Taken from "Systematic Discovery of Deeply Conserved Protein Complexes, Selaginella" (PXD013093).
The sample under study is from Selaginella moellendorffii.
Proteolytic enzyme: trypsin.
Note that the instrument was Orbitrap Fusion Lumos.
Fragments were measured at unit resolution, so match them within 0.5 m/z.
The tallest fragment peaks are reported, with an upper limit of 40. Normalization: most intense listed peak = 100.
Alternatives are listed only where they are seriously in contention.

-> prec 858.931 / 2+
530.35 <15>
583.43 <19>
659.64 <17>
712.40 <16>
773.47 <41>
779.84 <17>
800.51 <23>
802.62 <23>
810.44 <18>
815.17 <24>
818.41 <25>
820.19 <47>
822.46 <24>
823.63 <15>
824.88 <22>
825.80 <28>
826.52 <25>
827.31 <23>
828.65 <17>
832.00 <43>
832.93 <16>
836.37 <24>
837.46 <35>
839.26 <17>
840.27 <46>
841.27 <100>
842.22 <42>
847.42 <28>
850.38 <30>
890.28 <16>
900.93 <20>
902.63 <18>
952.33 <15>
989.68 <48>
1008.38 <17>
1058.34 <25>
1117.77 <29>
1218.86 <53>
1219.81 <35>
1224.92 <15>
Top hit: IANSLTQSENEQVQR
ID confidence: near certain, 99%
Other possibilities: none
Backbone bonds with an ion: 8 of 14; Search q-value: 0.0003; Observed mass: 1715.847 Da; Order not fixed by the main ion series: A2-L5, Q12-R15
Assigned peaks:
530.35,y4
583.43,b6-NH3
659.64,y5
773.47,y6
802.62,y14++
850.38,precursor-H2O++
902.63,y7
989.68,y8
1117.77,y9
1218.86,y10
1219.81,y10 isotope